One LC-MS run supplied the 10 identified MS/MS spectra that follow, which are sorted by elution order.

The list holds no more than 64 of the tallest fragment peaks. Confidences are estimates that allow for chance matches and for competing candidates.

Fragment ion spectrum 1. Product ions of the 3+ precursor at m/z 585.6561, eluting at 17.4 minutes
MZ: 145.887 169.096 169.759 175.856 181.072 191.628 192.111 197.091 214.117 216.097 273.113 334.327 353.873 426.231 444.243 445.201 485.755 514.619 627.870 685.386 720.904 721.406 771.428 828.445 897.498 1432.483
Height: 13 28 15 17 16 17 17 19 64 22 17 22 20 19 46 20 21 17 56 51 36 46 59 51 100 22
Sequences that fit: {"VNTADTKKPVEKPAEK": "90%"}
Bonds covered: 7 of 15; Source protein: HTH OST-type domain-containing protein (Fjoh_2410, A5FH80); Species: Flavobacterium johnsoniae
Peak assignments: 444.243: y4+, 897.498: y8+, 627.870: y11++, 685.386: y12++, 720.904: y13++, 771.428: y14++, 514.619: y14+++, 828.445: y15++, 214.117: b2+, 426.231: y4-H2O+, 197.091: b2-NH3+, 169.096: int. PA, 216.097: int. NT, 721.406: y13++ isotope

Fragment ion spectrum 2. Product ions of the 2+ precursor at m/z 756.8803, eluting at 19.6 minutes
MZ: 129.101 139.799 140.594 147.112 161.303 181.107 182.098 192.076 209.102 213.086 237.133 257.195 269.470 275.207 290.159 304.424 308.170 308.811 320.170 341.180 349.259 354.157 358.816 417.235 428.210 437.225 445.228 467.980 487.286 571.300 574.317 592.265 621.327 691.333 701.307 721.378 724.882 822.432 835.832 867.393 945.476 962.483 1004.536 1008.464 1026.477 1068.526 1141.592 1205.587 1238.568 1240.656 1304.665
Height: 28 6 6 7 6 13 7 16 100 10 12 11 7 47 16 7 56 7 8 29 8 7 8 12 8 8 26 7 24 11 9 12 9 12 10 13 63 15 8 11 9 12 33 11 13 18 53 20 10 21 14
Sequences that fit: {"AHVHM[Oxidation]VTFSPDKK": "99%"}
Bonds covered: 10 of 12; Source protein: 6-phosphogluconolactonase (Fjoh_2451, A5FH49); Species: Flavobacterium johnsoniae
Peak assignments: 147.112: y1+, 275.207: y2+, 487.286: y4+, 574.317: y5+, 721.378: y6+, 822.432: y7+, 1068.526: y9+, 1205.587: y10+, 1304.665: y11+, 209.102: b2+, 308.170: b3+, 445.228: b4+, 592.265: b5+, 691.333: b6+, 1026.477: b9+, 1238.568: b11+, 129.101: y1-H2O+, 257.195: y2-H2O+, 1004.536: y9-CH4SO+, 1141.592: y10-CH4SO+, 1240.656: y11-CH4SO+, 290.159: b3-H2O+, 962.483: b9-CH4SO+, 1008.464: b9-H2O+, 181.107: a2+, 417.235: a4+, 724.882: prec-CH4SO++, 213.086: int. PD, 237.133: int. HV, 341.180: int. PDK, 428.210: int. SPDK

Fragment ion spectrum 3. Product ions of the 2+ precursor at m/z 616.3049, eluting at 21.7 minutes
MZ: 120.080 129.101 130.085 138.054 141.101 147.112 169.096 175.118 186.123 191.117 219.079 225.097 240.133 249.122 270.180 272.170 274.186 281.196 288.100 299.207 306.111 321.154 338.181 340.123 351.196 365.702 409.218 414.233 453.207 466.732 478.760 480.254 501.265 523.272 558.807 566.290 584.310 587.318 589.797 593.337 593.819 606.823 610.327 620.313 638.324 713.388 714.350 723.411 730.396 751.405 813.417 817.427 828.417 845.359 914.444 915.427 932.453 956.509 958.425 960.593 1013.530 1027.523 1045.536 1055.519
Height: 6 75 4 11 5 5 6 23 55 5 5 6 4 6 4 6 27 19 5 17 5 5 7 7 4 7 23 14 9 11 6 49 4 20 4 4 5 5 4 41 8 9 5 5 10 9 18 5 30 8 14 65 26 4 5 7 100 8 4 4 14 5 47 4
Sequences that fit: {"AM[Oxidation]SLVSHTDVR": "90%"}
Bonds covered: 6 of 10; Source protein: Response regulator receiver protein (Fjoh_3822, A5FD82); Species: Flavobacterium johnsoniae
Peak assignments: 175.118: y1+, 274.186: y2+, 714.350: y6+, 813.417: y7+, 1013.530: y9+, 219.079: b2+, 306.111: b3+, 958.425: b9+, 288.100: b3-H2O+, 584.310: prec-CH4SO++
Probably mixed in: GKIDSHIAAYR, 2+, precursor 615.83. Ions: 186.123: b2+, 299.207: b3+, 338.181: y2+, 409.218: y3+, 414.233: b4+, 480.254: y4+, 501.265: b5+, 593.337: y5+, 638.324: b6+, 730.396: y6+, 751.405: b7+, 817.427: y7+, 932.453: y8+, 1045.536: y9+

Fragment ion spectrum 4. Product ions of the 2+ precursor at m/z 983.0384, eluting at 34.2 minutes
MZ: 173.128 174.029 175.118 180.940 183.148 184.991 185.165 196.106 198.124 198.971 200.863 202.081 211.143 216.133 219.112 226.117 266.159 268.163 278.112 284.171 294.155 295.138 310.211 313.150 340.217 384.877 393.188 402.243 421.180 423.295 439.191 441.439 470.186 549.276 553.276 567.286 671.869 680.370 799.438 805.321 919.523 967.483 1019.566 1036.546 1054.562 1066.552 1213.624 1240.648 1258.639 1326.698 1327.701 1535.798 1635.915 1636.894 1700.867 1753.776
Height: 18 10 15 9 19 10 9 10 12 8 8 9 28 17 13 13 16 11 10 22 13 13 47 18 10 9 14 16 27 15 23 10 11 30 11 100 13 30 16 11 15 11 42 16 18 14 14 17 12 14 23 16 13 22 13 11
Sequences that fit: {"NSKPLVIFGESILPGEHK": "90%"}
Bonds covered: 8 of 17; Source protein: Succinylglutamate desuccinylase/aspartoacylase (Fjoh_0725, A5FM02); Species: Flavobacterium johnsoniae
Peak assignments: 284.171: y2+, 567.286: y5+, 680.370: y6+, 1066.552: y10+, 1213.624: y11+, 1326.698: y12+, 1635.915: y15+, 202.081: b2+, 266.159: y2-H2O+, 549.276: y5-H2O+, 313.150: b3-NH3+, 268.163: int. LPG, 310.211: int. PLV, 421.180: int. PGEH, 423.295: int. PLVI

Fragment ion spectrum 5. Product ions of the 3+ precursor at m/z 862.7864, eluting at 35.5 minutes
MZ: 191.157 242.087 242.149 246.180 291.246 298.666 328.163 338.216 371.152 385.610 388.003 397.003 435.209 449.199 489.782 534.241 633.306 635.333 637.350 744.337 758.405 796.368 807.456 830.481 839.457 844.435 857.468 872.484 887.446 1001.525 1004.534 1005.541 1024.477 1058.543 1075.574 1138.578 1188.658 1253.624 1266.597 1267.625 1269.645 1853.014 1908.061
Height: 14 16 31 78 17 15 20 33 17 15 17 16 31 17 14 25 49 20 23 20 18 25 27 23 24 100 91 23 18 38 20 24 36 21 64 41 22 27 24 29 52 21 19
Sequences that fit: {"KVQLSDSVFAIEPNNHAVYLDVK": "90%"}
Bonds covered: 10 of 22; Source protein: Large ribosomal subunit protein uL4 (rplD, A5FMY0); Species: Flavobacterium johnsoniae
Peak assignments: 246.180: y2+, 637.350: y5+, 807.456: y7+, 1058.543: y9+, 1269.645: y11+, 635.333: y11++, 758.405: b7+, 857.468: b8+, 1004.534: b9+, 1075.574: b10+, 1188.658: b11+, 338.216: b3-H2O+, 839.457: b8-H2O+, 449.199: int. DSVF, 534.241: int. PNNHA, 633.306: int. PNNHAV, 1005.541: b9+ isotope

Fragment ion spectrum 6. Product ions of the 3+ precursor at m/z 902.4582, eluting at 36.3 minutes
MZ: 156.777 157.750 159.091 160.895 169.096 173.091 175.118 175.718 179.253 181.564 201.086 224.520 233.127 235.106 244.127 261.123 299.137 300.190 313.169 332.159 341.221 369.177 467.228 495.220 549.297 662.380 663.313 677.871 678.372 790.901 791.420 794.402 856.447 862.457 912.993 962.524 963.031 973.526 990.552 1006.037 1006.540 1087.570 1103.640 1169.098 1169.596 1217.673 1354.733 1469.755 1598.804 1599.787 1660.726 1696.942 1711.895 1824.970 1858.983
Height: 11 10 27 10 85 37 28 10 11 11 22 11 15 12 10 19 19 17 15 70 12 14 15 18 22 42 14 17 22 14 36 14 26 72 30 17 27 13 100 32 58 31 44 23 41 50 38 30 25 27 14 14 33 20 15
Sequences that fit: {"AEPAYYSVLLEDHNIKAELTATTR": "99%"}
Bonds covered: 18 of 23; Source protein: Glycoside hydrolase family 92 (Fjoh_2358, A5FHD9); Species: Flavobacterium johnsoniae
Peak assignments: 175.118: y1+, 549.297: y5+, 662.380: y6+, 791.420: y7+, 862.457: y8+, 990.552: y9+, 1103.640: y10+, 1217.673: y11+, 1354.733: y12+, 677.871: y12++, 1469.755: y13+, 1598.804: y14+, 1711.895: y15+, 856.447: y15++, 1824.970: y16+, 912.993: y16++, 962.524: y17++, 1006.037: y18++, 1087.570: y19++, 1169.098: y20++, 201.086: b2+, 369.177: b4+, 973.526: y9-NH3+, 790.901: y14-H2O++, 173.091: a2+, 169.096: int. PA, 235.106: int. AY, 300.190: int. SVL, 332.159: int. PAY, 495.220: int. PAYY, 678.372: y12++ isotope, 963.031: y17++ isotope, 1006.540: y18++ isotope, 1169.596: y20++ isotope

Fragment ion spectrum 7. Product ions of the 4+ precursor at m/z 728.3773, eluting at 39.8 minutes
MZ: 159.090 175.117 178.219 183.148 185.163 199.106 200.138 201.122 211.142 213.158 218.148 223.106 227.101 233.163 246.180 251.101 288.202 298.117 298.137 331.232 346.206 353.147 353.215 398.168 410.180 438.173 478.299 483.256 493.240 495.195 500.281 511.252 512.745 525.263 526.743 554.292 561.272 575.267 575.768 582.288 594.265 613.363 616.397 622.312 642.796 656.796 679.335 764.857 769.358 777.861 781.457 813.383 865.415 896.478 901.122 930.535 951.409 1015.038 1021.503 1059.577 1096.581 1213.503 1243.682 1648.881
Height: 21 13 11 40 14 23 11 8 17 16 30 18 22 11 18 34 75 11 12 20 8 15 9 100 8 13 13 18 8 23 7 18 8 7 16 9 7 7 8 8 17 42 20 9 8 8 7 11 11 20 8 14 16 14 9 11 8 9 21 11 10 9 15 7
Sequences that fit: {"LPPEANLM[Oxidation]ATAHYLEALEWQKEIVK": "90%"}
Bonds covered: 9 of 24; Source protein: Nickel-dependent hydrogenase, large subunit (Fjoh_3907, A5FD05); Species: Flavobacterium johnsoniae
Peak assignments: 246.180: y2+, 616.397: y5+, 930.535: y7+, 1059.577: y8+, 1243.682: y10+, 1648.881: y13+, 1015.038: y17++, 211.142: b2+, 622.312: b6+, 865.415: b8-NH3+, 183.148: a2+, 159.090: imm(W)

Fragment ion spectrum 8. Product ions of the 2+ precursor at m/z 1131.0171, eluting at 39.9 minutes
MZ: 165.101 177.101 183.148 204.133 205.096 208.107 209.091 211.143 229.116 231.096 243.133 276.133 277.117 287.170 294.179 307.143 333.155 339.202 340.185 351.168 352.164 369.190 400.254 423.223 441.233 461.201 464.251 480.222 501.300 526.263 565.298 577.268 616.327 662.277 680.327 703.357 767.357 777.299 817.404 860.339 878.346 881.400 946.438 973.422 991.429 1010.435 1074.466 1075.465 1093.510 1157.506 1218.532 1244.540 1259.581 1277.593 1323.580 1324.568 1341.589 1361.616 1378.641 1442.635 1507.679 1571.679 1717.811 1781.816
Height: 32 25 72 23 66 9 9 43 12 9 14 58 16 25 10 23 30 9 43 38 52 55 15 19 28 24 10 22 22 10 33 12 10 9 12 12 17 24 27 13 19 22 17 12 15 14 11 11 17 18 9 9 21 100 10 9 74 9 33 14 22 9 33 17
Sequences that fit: {"FGFQPIETPSFENSDTLM[Oxidation]GK": "99%"}
Bonds covered: 17 of 19; Source protein: Histidine--tRNA ligase (hisS, A5F9R5); Species: Flavobacterium johnsoniae
Peak assignments: 204.133: y2+, 351.168: y3+, 464.251: y4+, 565.298: y5+, 680.327: y6+, 767.357: y7+, 881.400: y8+, 1010.435: y9+, 1157.506: y10+, 1244.540: y11+, 1341.589: y12+, 1442.635: y13+, 1571.679: y14+, 1781.816: y16+, 205.096: b2+, 352.164: b3+, 480.222: b4+, 577.268: b5+, 287.170: y3-CH4SO+, 333.155: y3-H2O+, 400.254: y4-CH4SO+, 501.300: y5-CH4SO+, 616.327: y6-CH4SO+, 703.357: y7-CH4SO+, 817.404: y8-CH4SO+, 1093.510: y10-CH4SO+, 1277.593: y12-CH4SO+, 1323.580: y12-H2O+, 1324.568: y12-NH3+, 1378.641: y13-CH4SO+, 1507.679: y14-CH4SO+, 1717.811: y16-CH4SO+, 946.438: y17-H2O++, 177.101: a2+, 339.202: int. QPI, 340.185: int. PIE, 441.233: int. PIET, 461.201: int. PSFE, 662.277: int. PSFENS

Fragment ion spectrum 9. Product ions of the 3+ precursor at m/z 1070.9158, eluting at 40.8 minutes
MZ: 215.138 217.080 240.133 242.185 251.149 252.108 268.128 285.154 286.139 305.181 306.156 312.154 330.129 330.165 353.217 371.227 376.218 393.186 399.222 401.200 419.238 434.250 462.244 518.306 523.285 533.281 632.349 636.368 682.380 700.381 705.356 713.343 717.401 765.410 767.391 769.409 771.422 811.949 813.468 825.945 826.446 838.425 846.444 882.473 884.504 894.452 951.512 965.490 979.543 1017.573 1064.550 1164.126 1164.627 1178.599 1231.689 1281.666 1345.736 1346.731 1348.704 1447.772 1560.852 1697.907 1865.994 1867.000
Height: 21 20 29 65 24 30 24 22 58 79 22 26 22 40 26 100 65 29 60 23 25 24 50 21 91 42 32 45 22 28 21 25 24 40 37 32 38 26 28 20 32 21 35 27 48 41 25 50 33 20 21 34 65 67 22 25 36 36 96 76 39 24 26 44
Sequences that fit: {"IKELSELAPLHNPAHLVGINVAEEIFASAK": "99%"}
Bonds covered: 20 of 29; Source protein: Acetate kinase (ackA, A5FE24); Species: Flavobacterium johnsoniae
Peak assignments: 305.181: y3+, 376.218: y4+, 523.285: y5+, 636.368: y6+, 765.410: y7+, 894.452: y8+, 965.490: y9+, 1064.550: y10+, 1178.599: y11+, 1348.704: y13+, 1447.772: y14+, 1560.852: y15+, 1697.907: y16+, 1865.994: y18+, 1164.126: y22++, 242.185: b2+, 371.227: b3+, 700.381: b6+, 813.468: b7+, 884.504: b8+, 1231.689: b11+, 1345.736: b12+, 825.945: b15++, 353.217: b3-H2O+, 217.080: int. SE, 251.149: int. LH, 252.108: int. HN, 285.154: int. GIN, 306.156: int. PAH, 312.154: int. ELS-H2O, 330.129: int. AEE, 330.165: int. ELS, 401.200: int. SELA, 419.238: int. APLH, 462.244: int. PLHN, 518.306: int. PAHLV, 826.446: b15++ isotope, 1164.627: y22++ isotope, 1346.731: b12+ isotope, 1867.000: y18+ isotope

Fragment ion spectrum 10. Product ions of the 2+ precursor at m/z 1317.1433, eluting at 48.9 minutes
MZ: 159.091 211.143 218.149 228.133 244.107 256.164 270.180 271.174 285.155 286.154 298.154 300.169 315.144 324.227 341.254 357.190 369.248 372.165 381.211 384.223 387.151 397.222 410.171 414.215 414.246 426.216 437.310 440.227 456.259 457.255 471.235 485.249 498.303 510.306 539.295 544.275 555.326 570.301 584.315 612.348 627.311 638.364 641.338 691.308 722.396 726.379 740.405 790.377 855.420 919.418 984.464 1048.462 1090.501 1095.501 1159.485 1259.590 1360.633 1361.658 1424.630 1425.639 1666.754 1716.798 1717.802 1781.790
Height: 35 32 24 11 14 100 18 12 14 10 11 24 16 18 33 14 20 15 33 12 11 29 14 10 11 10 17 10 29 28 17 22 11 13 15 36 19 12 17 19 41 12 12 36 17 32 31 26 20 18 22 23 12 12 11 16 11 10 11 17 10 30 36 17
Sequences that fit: {"VGVIWGAGIGGLETFQEEVM[Oxidation]YYAK": "99%"}
Bonds covered: 14 of 23; Source protein: 3-oxoacyl-[acyl-carrier-protein] synthase 2 (Fjoh_1138, A5FKU8); Species: Flavobacterium johnsoniae
Peak assignments: 218.149: y2+, 381.211: y3+, 544.275: y4+, 691.308: y5+, 790.377: y6+, 919.418: y7+, 1048.462: y8+, 1424.630: y11+, 1666.754: y13+, 256.164: b3+, 369.248: b4+, 555.326: b5+, 612.348: b6+, 740.405: b8+, 627.311: y5-CH4SO+, 726.379: y6-CH4SO+, 855.420: y7-CH4SO+, 984.464: y8-CH4SO+, 1159.485: y9-NH3+, 1259.590: y10-CH4SO+, 1360.633: y11-CH4SO+, 1716.798: y15-CH4SO+, 722.396: b8-H2O+, 341.254: a4+, 228.133: int. GIG, 270.180: int. GVI, 285.155: int. GIGG, 315.144: int. WGA, 357.190: int. IWG, 372.165: int. WGAG, 387.151: int. QEE, 410.171: int. VM[Oxidation]Y, 456.259: int. GVIW, 159.091: imm(W), 1425.639: y11+ isotope, 1717.802: y15-CH4SO+ isotope

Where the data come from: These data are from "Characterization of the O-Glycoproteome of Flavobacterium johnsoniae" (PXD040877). Species sampled: Flavobacterium johnsoniae UW101. Recorded for this sample: strain: UW101; material: soluble fraction; extract: SDS-PAGE gel bands, trypsin digest. Digestion enzyme: trypsin. Note that the instrument was Orbitrap Fusion Lumos.